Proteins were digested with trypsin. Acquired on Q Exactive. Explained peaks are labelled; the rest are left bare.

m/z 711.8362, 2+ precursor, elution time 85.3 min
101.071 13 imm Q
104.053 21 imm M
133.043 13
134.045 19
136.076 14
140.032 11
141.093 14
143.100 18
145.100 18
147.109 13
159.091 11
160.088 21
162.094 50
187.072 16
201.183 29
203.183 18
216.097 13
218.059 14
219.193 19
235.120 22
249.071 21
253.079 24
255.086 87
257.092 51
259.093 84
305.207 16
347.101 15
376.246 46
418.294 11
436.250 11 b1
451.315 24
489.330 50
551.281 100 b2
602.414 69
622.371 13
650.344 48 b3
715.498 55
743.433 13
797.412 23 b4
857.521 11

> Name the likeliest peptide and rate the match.
(itraq8)-MDVFSQNMF
Match confidence: 0.95

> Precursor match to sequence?
From the calculated m/z, 711.8386, an error of -3.3 ppm follows.

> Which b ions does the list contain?
b1, b2, b3 and b4.

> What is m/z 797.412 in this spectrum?
m/z 797.412 is identified as b4, representing the first 4 residues (MDVF), charge 1+.

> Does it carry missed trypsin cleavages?
Zero missed sites.